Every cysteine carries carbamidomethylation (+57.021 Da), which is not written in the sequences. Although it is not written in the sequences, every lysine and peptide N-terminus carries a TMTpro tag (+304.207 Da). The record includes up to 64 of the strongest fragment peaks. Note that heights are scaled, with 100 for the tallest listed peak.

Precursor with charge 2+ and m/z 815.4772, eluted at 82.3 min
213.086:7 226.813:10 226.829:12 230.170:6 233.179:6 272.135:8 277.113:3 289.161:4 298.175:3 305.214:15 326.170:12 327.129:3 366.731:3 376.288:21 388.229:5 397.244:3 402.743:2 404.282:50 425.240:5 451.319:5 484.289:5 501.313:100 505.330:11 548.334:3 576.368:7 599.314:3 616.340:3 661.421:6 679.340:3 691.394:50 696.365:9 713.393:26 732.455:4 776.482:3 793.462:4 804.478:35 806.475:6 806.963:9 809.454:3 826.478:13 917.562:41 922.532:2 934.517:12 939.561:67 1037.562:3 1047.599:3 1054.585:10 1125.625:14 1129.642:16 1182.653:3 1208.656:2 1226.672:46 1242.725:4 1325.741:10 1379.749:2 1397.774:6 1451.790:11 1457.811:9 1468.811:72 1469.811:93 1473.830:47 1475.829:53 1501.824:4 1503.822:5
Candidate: VTADILPDLVNR, 99%
Mods: only the fixed ones
Formula: C66[13C]7H125N17[15N]2O22
Calculated mass: 1628.9422 Da
Error: -1.4 ppm
Intensity explained: 60%
Bond coverage: 10 of 11
From protein: DUF1585 domain-containing protein (Bd2532, Q6MK78)
Organism: Bdellovibrio bacteriovorus
Observed mass: 1628.940 Da
Residues the ladder does not order: N11-R12
Fragment ions: 213.086 int. PD; 272.135 y2-NH3; 289.161 y2; 305.214 tag ion; 326.170 int. LPD; 376.288 a1; 388.229 y3; 404.282 b1; 425.240 int. PDLV; 484.289 y4-NH3; 501.313 y4; 505.330 b2; 576.368 b3; 599.314 y5-NH3; 616.340 y5; 691.394 b4; 696.365 y6-NH3; 713.393 y6; 776.482 a5; 804.478 b5; 806.475 parent-H2O++; 806.963 parent-NH3++; 809.454 y7-NH3; 826.478 y7; 917.562 b6; 922.532 y8-NH3; 939.561 y8; 1037.562 y9-NH3; 1054.585 y9; 1125.625 y10; 1129.642 b8; 1208.656 y11-H2O; 1226.672 y11; 1242.725 b9
Another precursor seems to contribute: VGSLASDITGFSGN [z=2] - 277.113 y3; 548.334 b3; 661.421 b4; 732.455 b5; 934.517 b7; 1047.599 b8

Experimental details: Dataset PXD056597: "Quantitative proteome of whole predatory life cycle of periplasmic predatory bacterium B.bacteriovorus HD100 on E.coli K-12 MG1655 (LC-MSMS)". Sample source (organism): Bdellovibrio bacteriovorus HD100. The sample: strain: HD100 and K-12 MG1655; material: cell pellet; genotype: wild type; medium: Ca/HEPES buffer. Digest: trypsin. Instrument for these spectra: Orbitrap Fusion Lumos.